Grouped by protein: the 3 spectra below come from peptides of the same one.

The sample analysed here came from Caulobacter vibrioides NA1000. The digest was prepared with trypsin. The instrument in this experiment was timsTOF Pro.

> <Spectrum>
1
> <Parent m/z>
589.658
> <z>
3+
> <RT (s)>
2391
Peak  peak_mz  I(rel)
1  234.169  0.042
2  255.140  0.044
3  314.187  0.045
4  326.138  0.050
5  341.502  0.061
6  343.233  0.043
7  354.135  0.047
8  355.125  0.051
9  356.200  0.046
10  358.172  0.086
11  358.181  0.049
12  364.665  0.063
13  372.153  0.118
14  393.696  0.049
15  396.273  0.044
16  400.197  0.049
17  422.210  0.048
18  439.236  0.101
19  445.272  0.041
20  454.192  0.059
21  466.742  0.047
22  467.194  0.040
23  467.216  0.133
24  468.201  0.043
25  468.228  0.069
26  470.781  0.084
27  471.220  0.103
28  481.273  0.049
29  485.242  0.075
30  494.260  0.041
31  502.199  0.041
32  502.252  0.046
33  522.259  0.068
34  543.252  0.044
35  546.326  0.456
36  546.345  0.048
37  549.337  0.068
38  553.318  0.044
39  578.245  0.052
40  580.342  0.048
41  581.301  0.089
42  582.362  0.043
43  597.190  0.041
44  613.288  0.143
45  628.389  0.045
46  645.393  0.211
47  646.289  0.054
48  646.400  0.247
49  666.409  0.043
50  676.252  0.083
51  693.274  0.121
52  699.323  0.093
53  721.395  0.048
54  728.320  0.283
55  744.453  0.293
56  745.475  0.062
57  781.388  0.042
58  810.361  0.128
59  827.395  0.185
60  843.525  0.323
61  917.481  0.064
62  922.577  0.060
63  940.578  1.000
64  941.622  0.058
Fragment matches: 445.272 -> y5, 546.326 -> y6 +T, 645.393 -> y7 +V, 744.453 -> y8 +V, 843.525 -> y9 +V, 940.578 -> y10 +P, 372.153 -> b3 +EQN, 485.242 -> b4 +L, 613.288 -> b5 +Q, 728.320 -> b6 +D, 827.395 -> b7 +V, 922.577 -> y10-H2O, 354.135 -> b3-H2O, 355.125 -> b3-NH3, 467.216 -> b4-H2O, 468.201 -> b4-NH3, 810.361 -> b7-NH3, 471.220 -> internal NLQD
Possible sequences:
1) EQNLQDVPVVVTAVGAK (0.99)

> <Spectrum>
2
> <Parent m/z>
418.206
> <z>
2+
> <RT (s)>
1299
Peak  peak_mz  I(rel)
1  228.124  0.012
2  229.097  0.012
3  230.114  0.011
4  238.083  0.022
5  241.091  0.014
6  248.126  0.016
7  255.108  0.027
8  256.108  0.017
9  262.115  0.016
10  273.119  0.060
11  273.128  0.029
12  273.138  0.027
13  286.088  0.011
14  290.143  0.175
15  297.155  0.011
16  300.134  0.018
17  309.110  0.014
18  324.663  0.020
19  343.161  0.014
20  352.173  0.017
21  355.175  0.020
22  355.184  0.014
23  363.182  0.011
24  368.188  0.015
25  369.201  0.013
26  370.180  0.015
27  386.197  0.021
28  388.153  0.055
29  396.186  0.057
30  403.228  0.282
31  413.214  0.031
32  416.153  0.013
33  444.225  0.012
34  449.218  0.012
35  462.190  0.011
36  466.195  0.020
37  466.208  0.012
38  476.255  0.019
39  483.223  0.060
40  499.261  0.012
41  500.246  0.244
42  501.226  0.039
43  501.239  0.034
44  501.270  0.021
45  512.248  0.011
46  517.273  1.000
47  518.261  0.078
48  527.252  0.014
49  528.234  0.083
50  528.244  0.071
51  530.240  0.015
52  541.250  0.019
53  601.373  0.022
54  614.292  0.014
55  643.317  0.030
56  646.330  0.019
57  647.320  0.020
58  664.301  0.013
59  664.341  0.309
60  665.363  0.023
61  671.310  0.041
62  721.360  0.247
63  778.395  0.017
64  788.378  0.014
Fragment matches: 290.143 -> y2 +DR, 403.228 -> y3 +L, 517.273 -> y4 +N, 664.341 -> y5 +F, 721.360 -> y6 +G, 778.395 -> y7 +G, 273.119 -> y2-NH3, 386.197 -> y3-NH3, 499.261 -> y4-H2O, 500.246 -> y4-NH3, 646.330 -> y5-H2O, 647.320 -> y5-NH3, 416.153 -> b5-NH3, 343.161 -> internal NLD
Possible sequences:
1) GGGFNLDR (0.99)

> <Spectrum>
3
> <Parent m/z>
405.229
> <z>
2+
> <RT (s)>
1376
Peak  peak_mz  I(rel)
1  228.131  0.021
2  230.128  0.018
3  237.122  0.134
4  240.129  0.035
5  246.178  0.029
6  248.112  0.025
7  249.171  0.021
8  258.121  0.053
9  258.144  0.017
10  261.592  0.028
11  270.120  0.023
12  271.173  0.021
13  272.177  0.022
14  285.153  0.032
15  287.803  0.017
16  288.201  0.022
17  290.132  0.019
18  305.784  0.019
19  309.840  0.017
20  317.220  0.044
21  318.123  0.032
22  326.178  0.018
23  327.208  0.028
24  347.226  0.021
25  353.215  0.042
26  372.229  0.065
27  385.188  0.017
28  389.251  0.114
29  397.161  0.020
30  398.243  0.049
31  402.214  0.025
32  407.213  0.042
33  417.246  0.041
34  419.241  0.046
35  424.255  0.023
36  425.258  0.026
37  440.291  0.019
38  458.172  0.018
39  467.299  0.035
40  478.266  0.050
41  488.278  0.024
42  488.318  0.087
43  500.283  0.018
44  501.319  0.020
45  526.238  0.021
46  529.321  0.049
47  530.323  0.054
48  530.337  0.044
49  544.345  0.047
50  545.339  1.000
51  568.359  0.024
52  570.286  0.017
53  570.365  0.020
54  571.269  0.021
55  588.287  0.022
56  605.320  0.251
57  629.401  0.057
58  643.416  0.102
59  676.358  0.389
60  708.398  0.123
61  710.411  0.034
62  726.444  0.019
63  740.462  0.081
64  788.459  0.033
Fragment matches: 288.201 -> y2 +LR, 389.251 -> y3 +T, 488.318 -> y4 +V, 545.339 -> y5 +G, 708.398 -> y6 +Y, 271.173 -> y2-NH3, 372.229 -> y3-NH3, 237.122 -> a2, 258.144 -> internal GVT
Possible sequences:
1) TYGVTLR (0.99)

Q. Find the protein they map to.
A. TonB-dependent receptor (CCNA_03444, A0A0H3CDA5).

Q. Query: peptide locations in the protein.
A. EQNLQDVPVVVTAVGAK (46-62), GGGFNLDR (573-580), TYGVTLR (828-834).

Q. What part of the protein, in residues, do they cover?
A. Of the 837 residues in the protein, the peptides cover 32, or 4%.